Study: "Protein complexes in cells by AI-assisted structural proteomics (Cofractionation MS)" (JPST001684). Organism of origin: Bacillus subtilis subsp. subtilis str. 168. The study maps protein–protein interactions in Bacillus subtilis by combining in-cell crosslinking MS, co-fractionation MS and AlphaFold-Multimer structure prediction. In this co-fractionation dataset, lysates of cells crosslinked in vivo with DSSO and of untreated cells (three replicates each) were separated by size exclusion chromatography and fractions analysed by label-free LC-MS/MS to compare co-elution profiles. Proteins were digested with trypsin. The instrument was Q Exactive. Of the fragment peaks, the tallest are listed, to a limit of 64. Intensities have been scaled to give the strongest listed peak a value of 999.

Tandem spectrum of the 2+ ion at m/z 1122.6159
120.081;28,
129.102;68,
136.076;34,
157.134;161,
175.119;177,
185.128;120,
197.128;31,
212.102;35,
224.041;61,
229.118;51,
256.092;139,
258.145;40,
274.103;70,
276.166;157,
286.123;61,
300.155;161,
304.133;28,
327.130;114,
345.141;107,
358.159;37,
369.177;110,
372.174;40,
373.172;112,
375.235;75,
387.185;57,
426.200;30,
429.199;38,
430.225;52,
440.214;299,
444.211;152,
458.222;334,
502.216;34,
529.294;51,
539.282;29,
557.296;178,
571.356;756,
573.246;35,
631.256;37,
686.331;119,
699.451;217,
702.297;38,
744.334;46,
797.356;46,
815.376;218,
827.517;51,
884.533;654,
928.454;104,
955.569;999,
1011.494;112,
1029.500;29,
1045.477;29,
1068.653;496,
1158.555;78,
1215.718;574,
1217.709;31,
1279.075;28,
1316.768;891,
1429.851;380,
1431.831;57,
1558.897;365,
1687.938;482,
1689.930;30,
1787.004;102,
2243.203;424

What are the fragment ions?
175.119 y1 +R, 276.166 y2 +T, 375.235 y3 +V, 571.356 y5 +PV, 699.451 y6 +K, 827.517 y7 +Q, 884.533 y8 +G, 955.569 y9 +A, 1068.653 y10 +I, 1215.718 y11 +F, 1316.768 y12 +T, 1429.851 y13 +L, 1558.897 y14 +E, 1687.938 y15 +E, 1787.004 y16 +V, 185.128 b2 +AI, 300.155 b3 +D, 387.185 b4 +S, 458.222 b5 +A, 557.296 b6 +V, 686.331 b7 +E, 815.376 b8 +E, 928.454 b9 +L, 1029.500 b10 +T, 369.177 b4-H2O, 440.214 b5-H2O, 539.282 b6-H2O, 1011.494 b10-H2O, 1158.555 b11-H2O, 157.134 a2, 529.294 a6, 197.128 internal-PV, 229.118 internal-ID, 256.092 internal-DSA-H2O, 258.145 internal-SAV, 274.103 internal-DSA, 358.159 internal-VEE, 372.174 internal-EEL, 373.172 internal-DSAV, 429.199 internal-AVEE, 120.081 immonium F

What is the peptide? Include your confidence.
AIDSAVEELTFIAGQKPVVTR - very strong

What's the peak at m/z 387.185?
At m/z 387.185: b4, corresponding to the first 4 residues (AIDS), charge 1+.

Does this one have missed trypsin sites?
No missed cleavages.

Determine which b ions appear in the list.
b2, b3, b4, b5, b6, b7, b8, b9 and b10.